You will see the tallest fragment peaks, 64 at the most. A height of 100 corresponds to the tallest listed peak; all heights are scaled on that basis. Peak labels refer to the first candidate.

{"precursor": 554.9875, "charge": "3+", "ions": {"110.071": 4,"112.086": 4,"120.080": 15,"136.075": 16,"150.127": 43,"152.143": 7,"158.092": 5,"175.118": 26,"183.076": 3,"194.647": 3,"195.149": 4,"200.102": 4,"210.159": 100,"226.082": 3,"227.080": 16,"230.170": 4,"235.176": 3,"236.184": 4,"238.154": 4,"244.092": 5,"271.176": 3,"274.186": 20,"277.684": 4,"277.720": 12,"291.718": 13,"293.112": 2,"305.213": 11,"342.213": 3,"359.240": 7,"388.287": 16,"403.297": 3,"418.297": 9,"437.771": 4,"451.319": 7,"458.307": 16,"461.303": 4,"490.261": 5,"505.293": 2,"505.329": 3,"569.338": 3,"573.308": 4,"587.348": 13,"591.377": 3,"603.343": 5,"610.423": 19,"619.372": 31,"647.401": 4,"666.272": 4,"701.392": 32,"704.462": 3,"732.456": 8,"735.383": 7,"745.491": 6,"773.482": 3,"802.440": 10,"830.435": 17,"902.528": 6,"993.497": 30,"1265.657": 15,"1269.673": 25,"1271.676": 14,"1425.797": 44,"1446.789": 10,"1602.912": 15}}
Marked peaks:
mz,ion
112.086,imm R-NH3
158.092,y1-NH3
175.118,y1
274.186,y2
305.213,cleaved tag
418.297,b1
490.261,y4
505.329,b2
591.377,a3
603.343,y5
619.372,b3
704.462,a4
732.456,b4
802.440,y7
Top candidate: [TMTpro]-ISNLEAQITDVR
Chance of being right: 90%
Not ruled out: none in contention
PTMs: a TMTpro tag on the N-terminus | Formula: C65[13C]7H124N18[15N]2O24 | Mass error: +8.0 ppm | Cleavages seen: 9 of 11 | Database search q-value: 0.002 | Protein: Keratin, type I cytoskeletal 9 (KRT9, P35527) | Residues: 416-427 | Precursor neutral mass: 1661.941 Da | Residues the ladder does not order: A6-Q7, T9-D10

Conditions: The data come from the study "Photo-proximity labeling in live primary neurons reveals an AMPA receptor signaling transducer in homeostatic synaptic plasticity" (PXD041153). Organism(s): Rattus norvegicus. Protease: trypsin. Instrument = Orbitrap Exploris 480. The peak lists were processed by MaxQuant, which moves fragments of known charge to their 1+ m/z.